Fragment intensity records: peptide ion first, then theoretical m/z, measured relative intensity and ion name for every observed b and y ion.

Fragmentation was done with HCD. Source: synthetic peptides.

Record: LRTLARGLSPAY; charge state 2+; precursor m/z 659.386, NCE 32
182.08 43 y1
253.12 12 y2
270.19 31 b2
350.17 100 y3
356.23 16 b6++
371.24 7 b3
384.75 7 b7++
437.20 26 y4
441.29 10 b8++
484.80 42 b9++
533.33 5 b10++
555.36 15 b5
568.85 37 b11++
602.84 17 y11++
711.46 7 b6
763.41 6 y7
768.48 5 b7
947.53 21 y9
1048.58 64 y10

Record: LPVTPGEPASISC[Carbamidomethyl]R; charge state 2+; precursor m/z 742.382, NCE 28
175.12 2 y1
211.14 19 b2
310.21 12 b3
395.70 2 y7++
411.26 29 b4
422.18 3 y3
535.27 2 y4
537.26 27 y10++
587.78 21 y11++
622.30 3 y5
685.84 19 y13++
694.38 4 b7
790.39 32 y7
919.43 3 y8
976.45 9 y9
1073.50 100 y10
1174.55 22 y11
1273.62 10 y12
1370.67 1 y13

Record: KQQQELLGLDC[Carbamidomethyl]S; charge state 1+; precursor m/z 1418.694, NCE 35
257.16 25 b2
266.08 14 y2
381.11 11 y3
385.22 31 b3
494.19 2 y4
513.28 23 b4
551.21 12 y5
642.32 61 b5
664.30 18 y6
755.40 90 b6
777.38 12 y7
868.49 100 b7
906.42 3 y8
925.51 30 b8
1034.48 3 y9
1038.59 37 b9
1153.62 37 b10
1162.54 2 y10
1290.60 2 y11
1313.65 8 b11

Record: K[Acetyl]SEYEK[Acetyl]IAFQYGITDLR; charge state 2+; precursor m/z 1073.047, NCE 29
175.12 7 y1
258.14 10 b2
288.20 47 y2
387.19 31 b3
504.28 7 y4
550.25 7 b4
674.38 34 y6
679.29 18 b5
837.45 23 y7
849.40 18 b6
944.48 5 y15++
962.48 8 b7
965.51 30 y8
1112.57 47 y9
1183.61 100 y10
1296.69 36 y11
1466.80 20 y12

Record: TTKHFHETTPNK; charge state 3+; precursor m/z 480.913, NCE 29
147.11 38 y1
203.10 32 b2
261.16 14 y2
331.20 4 b3
345.18 3 y6++
358.21 57 y3
376.70 25 b6++
413.71 18 y7++
441.22 37 b7++
459.26 16 y4
487.24 15 y8++
491.74 12 b8++
542.26 48 b9++
555.77 82 y9++
560.30 30 y5
590.79 4 b10++
615.32 10 b5
619.82 100 y10++
647.81 15 b11++
670.34 25 y11++
689.35 43 y6
826.41 23 y7
881.43 16 b7
973.47 16 y8
982.47 6 b8
1083.52 5 b9
1110.53 4 y9

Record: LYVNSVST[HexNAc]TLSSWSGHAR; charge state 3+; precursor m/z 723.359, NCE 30
175.12 14 y1
246.16 13 y2
277.15 100 b2
376.22 17 b3
383.21 4 y3
440.24 15 y4
490.27 5 b4
527.27 26 y5
577.30 16 b5
676.37 3 b6
713.35 18 y6
800.38 34 y7
887.41 79 y8
1000.50 33 y9
1101.54 36 y10

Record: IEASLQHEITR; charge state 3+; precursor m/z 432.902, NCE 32
175.12 22 y1
243.13 32 b2
276.17 17 y2
314.17 1 b3
328.18 36 y5++
389.25 30 y3
392.21 8 y6++
401.20 2 b4
448.75 20 y7++
492.27 41 y8++
518.29 53 y4
527.79 47 y9++
592.31 19 y10++
655.35 100 y5
779.40 1 b7
783.41 43 y6
896.49 11 y7
983.53 11 y8

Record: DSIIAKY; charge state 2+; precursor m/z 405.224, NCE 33
182.08 28 y1
203.07 32 b2
247.65 1 y4++
304.19 2 y5++
310.18 100 y2
316.15 9 b3
381.21 77 y3
429.23 2 b4
494.30 62 y4
607.38 13 y5